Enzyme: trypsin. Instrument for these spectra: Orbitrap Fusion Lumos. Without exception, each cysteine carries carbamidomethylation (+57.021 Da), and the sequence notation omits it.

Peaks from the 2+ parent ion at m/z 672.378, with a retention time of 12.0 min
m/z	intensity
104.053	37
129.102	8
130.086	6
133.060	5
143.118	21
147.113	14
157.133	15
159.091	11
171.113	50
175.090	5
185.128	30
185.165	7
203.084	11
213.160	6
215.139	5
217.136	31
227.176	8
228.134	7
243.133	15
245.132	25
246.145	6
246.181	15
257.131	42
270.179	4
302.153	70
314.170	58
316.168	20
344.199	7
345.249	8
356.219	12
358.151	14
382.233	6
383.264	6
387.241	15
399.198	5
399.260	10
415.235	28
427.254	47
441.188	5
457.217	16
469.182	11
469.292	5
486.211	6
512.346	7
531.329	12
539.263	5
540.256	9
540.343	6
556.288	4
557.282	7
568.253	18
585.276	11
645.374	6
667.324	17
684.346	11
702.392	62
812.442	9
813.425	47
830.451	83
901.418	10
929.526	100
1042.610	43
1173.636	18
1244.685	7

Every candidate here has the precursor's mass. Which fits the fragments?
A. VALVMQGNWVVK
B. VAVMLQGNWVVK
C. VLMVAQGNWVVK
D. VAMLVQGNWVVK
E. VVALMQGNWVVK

Answer: D
Compare the matched b and y ions: 12 for A, 12 for B, 11 for C, 15 for D and 11 for E.

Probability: 0.99
Fragment ions: immonium M 104.05, y1-H2O 129.10, y1-NH3 130.09, a2 143.12, y1 147.11, immonium W 159.09, b2 171.11, internal-AM-CO 175.09, internal-LV-CO 185.17, internal-AM 203.08, internal-LV 213.16, internal-ML-CO 217.14, internal-VQ 228.13, internal-ML 245.13, y2 246.18, b3 302.15, internal-AML 316.17, internal-MLV 344.20, y3 345.25, internal-GNW 358.15, a4 387.24, internal-VQGN 399.20, b4 415.24, internal-GNWV 457.22, internal-QGNW 486.21, y4 531.33, y5 645.37, y6 702.39, b8 813.43, y7 830.45, y8 929.53, y9 1042.61, y10 1173.64, y11 1244.69